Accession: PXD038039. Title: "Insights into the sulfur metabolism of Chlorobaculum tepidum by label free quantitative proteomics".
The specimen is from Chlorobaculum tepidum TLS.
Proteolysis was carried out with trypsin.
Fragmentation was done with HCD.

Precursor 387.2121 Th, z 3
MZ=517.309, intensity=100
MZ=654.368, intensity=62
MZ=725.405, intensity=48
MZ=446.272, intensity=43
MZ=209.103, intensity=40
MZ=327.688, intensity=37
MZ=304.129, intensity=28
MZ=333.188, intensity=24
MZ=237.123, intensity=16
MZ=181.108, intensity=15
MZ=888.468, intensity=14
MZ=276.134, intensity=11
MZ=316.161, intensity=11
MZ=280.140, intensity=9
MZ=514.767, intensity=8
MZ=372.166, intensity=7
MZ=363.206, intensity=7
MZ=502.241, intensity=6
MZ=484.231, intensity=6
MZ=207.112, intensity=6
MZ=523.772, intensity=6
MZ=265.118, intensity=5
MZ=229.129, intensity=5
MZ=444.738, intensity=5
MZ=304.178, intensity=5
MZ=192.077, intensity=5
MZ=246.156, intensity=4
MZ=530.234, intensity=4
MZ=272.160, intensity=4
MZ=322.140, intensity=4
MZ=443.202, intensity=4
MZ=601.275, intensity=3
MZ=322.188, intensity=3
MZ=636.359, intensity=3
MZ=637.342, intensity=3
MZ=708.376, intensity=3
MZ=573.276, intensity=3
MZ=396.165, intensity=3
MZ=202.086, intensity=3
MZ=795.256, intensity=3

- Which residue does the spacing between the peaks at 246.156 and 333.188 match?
  With a residue mass of 87.032, serine (S) matches the gap of 87.032.

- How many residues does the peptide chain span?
  Number of residues: 11.

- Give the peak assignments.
  y2 (246.156); y3 (333.188); y4 (446.272); y5 (517.309); y6 (654.368); y6^2 (327.688); y7 (725.405); y7^2 (363.206); y8 (888.468); y8^2 (444.738); y10^2 (523.772); b3 (272.160); y2-NH3 (229.129); y3-NH3 (316.161); y6-H2O (636.359); y6-NH3 (637.342); y7-NH3 (708.376); y10-H2O^2 (514.767); int(AH-CO) (181.108); int(AH) (209.103); int(TY-CO) (237.123); int(TY) (265.118); int(AHA) (280.140); int(GTY-H2O) (304.129); int(GTY) (322.140); int(HAI) (322.188); int(YAH) (372.166); int(YAHA) (443.202)

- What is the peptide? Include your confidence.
  IGTYAHAISAR, 0.99